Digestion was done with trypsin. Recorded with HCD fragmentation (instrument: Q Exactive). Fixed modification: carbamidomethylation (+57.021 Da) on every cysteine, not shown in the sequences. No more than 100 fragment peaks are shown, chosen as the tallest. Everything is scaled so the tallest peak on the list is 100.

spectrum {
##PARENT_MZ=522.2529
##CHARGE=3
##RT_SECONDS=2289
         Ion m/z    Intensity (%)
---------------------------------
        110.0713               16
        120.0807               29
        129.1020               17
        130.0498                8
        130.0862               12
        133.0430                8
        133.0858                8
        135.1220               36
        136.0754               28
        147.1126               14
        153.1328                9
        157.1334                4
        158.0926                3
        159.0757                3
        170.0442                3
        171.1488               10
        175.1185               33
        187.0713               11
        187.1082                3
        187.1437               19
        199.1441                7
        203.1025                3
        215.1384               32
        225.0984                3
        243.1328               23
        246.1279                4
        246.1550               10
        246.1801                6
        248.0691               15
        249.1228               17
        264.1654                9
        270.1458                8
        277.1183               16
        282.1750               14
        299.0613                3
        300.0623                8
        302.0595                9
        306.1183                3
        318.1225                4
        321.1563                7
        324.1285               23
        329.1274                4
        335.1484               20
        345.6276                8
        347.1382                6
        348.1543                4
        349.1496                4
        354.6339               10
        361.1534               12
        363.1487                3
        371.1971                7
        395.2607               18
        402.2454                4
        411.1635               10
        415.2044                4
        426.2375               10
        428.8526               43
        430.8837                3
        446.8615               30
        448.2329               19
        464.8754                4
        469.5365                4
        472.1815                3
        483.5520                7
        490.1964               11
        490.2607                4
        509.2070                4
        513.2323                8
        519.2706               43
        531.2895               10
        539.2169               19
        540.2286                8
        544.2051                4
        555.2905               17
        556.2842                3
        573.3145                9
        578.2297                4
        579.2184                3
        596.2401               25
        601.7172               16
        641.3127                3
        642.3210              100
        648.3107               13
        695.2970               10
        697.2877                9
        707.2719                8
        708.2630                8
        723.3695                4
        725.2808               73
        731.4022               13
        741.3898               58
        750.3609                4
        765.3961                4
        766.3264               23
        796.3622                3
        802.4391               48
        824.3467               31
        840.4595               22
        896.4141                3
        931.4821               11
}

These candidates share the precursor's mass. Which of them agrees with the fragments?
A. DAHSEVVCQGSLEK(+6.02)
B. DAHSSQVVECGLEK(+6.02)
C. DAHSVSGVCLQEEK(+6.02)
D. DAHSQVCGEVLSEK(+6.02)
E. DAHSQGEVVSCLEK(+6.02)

Selected: E, DAHSQGEVVSCLEK(+6.02).

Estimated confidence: confident
Assignments: {"153.1328": "y1+", "282.1750": "y2+", "395.2607": "y3+", "555.2905": "y4+", "642.3210": "y5+", "741.3898": "y6+", "371.1971": "y6++", "840.4595": "y7+", "187.0713": "b2+", "324.1285": "b3+", "411.1635": "b4+", "539.2169": "b5+", "596.2401": "b6+", "725.2808": "b7+", "363.1487": "b7++", "824.3467": "b8+", "135.1220": "y1-H2O+", "264.1654": "y2-H2O+", "723.3695": "y6-H2O+", "306.1183": "b3-H2O+", "578.2297": "b6-H2O+", "579.2184": "b6-NH3+", "707.2719": "b7-H2O+", "708.2630": "b7-NH3+", "354.6339": "b7-NH3++", "159.0757": "a2+", "697.2877": "a7+", "796.3622": "a8+", "329.1274": "internal VSC-H2O", "347.1382": "internal VSC", "361.1534": "internal SCL", "490.1964": "internal SCLE", "110.0713": "immonium H", "133.0430": "immonium C(cam)"}